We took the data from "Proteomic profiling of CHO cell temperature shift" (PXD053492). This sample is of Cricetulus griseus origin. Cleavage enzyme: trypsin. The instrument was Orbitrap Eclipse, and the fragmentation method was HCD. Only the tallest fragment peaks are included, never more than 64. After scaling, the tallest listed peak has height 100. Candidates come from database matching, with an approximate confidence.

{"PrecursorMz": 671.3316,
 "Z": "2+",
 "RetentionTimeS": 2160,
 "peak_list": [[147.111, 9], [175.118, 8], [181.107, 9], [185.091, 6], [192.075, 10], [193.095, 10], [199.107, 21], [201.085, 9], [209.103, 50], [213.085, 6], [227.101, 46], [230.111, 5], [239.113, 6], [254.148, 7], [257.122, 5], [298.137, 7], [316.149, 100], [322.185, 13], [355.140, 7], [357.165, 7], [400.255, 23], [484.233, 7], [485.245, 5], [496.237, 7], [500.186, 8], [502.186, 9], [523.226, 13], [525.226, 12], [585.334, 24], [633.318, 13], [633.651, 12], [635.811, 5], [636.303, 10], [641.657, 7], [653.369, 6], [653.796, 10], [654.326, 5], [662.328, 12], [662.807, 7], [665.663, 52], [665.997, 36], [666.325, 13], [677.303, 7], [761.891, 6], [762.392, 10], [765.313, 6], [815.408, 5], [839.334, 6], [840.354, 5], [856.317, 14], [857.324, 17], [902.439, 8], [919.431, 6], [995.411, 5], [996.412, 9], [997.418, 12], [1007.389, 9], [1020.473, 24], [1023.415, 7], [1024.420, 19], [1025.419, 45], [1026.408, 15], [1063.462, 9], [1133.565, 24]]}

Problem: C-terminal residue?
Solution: That is lysine (K).

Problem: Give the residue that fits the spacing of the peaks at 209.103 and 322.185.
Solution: The residue mass of leucine or isoleucine (L/I) is 113.084, which matches the gap of 113.082.

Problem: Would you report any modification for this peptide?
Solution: No modification to report.

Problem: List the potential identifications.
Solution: AHLTELTDDQAK
Conf.: almost certain

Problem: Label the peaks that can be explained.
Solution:
147.111 y1
181.107 a2
209.103 b2
322.185 b3
635.811 y11++
662.328 prec-H2O++
662.807 prec-NH3++
677.303 y6
919.431 y8
1020.473 y9
1133.565 y10